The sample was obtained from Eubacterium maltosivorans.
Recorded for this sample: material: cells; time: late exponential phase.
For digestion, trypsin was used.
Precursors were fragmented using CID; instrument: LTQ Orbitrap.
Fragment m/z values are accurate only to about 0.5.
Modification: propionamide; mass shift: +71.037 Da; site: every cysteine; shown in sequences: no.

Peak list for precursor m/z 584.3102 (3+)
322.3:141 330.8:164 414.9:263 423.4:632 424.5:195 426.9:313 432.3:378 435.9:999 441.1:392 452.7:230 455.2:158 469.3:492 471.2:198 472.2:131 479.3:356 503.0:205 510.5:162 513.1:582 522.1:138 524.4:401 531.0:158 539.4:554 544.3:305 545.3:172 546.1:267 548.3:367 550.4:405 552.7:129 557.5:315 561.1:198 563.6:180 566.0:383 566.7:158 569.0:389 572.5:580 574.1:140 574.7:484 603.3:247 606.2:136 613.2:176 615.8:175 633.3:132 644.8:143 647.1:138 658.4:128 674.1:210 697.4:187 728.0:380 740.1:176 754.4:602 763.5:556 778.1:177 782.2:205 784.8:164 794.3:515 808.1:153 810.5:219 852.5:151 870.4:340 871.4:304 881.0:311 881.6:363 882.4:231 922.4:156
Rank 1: SQDHLNVSPVATDVIR (prob. 90%)
Mods: none | Formula: C74H123N23O26 | Error: +4.5 ppm | Explained intensity: 21% | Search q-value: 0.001 | Protein match: TrkA family potassium uptake protein (CPZ25_003500, A0A4P9C6V2) | Organism: Eubacterium maltosivorans | Precursor neutral mass: 1749.909 Da
Peak labels: y8^2 at 435.9, b8^2 at 441.1, y9^2 at 479.3, b10^2 at 539.4, b11^2 at 574.7, y5 at 603.3, b7 at 794.3, y8 at 870.4